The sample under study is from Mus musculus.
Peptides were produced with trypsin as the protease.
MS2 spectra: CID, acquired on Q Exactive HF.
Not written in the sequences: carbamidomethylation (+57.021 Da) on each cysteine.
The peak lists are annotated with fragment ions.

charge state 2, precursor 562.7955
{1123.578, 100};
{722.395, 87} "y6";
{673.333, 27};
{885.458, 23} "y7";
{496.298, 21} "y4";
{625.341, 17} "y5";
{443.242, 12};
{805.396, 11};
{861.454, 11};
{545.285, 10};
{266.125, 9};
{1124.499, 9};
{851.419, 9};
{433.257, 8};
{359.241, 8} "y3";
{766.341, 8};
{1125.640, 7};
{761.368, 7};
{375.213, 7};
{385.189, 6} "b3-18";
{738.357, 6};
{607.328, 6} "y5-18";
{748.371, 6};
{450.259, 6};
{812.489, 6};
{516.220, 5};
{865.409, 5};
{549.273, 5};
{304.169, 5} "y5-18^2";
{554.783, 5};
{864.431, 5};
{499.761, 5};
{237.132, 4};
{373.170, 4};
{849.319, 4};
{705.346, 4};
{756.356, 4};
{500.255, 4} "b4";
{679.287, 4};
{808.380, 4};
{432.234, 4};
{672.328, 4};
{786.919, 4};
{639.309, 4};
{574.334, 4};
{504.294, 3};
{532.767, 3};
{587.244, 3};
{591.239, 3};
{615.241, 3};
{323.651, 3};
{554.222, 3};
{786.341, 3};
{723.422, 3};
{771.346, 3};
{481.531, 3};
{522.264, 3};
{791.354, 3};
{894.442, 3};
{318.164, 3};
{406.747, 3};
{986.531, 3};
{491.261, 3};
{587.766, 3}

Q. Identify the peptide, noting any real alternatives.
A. (-17.03)-QKYPEHAIR (0.99)